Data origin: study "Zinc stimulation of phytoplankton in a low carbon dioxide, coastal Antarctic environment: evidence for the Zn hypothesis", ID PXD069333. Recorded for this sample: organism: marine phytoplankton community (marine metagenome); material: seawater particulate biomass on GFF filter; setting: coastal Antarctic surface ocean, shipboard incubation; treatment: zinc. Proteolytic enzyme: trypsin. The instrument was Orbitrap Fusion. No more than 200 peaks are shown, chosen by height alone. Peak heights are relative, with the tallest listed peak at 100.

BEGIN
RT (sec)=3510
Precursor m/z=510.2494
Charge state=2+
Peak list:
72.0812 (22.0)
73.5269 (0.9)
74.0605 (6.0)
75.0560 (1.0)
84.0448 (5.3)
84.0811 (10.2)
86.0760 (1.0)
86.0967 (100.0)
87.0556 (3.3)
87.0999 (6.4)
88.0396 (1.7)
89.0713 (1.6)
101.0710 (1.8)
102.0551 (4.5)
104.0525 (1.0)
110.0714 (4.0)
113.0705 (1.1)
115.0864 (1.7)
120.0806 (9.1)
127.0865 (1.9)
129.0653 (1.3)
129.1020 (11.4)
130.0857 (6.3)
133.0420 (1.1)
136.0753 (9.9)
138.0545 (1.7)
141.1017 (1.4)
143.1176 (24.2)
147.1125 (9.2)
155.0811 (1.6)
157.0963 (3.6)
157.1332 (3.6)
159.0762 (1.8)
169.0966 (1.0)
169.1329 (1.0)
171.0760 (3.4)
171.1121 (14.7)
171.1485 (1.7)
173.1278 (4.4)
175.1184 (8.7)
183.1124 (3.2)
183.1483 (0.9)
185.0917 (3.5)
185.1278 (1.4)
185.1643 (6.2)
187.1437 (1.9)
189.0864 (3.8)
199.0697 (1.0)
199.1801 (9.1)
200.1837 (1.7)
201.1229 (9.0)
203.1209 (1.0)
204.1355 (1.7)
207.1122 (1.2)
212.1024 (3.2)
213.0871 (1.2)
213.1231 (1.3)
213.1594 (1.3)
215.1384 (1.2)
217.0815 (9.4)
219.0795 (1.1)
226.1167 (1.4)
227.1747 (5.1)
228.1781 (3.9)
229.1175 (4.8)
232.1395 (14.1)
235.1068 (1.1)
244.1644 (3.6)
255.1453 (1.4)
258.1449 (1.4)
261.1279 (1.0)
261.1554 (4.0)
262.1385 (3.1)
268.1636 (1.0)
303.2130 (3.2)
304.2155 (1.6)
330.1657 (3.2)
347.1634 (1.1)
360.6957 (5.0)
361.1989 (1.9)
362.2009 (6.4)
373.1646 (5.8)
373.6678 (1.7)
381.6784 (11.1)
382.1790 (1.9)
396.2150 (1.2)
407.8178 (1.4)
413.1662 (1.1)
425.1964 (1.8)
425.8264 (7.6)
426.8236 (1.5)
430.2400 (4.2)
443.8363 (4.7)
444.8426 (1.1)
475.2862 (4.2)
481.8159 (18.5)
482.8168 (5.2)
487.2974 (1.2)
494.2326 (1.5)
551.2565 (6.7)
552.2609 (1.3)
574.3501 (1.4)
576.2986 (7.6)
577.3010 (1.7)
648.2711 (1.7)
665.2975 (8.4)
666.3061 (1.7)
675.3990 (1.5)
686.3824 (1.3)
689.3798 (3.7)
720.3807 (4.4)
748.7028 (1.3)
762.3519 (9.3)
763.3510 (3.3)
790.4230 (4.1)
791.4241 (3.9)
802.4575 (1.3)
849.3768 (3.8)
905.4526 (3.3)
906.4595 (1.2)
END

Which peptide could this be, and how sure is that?
  GISPNGFDGR, 99%

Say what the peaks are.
[(86.0967, "imm. L/I"), (143.1176, "a2"), (171.1121, "b2"), (232.1395, "y2"), (381.6784, "y7++"), (762.3519, "y7"), (120.0806, "imm. F"), (201.1229, "IS internal"), (175.1184, "y1"), (665.2975, "y6"), (551.2565, "y5"), (87.0999, "imm. L/I iso1"), (373.1646, "y7-NH3++"), (173.1278, "IS-CO internal"), (849.3768, "y8"), (157.0963, "SP-CO internal"), (185.0917, "SP internal"), (763.3510, "y7 iso1"), (87.0556, "imm. N"), (212.1024, "PN internal"), (183.1124, "IS-H2O internal"), (382.1790, "y7++ iso1"), (425.1964, "y8++"), (648.2711, "y6-NH3"), (666.3061, "y6 iso1"), (88.0396, "imm. D"), (373.6678, "y7-NH3++ iso1"), (494.2326, "y4"), (258.1449, "b3"), (552.2609, "y5 iso1"), (347.1634, "y3")]

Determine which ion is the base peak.
The m/z 86.0967 peak is imm. L/I, meaning the immonium ion of leucine or isoleucine.

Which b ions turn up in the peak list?
b2 and b3.

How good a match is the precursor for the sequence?
m/z (calc) = 510.2489; error = +1.0 ppm.

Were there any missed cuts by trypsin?
Count: 0.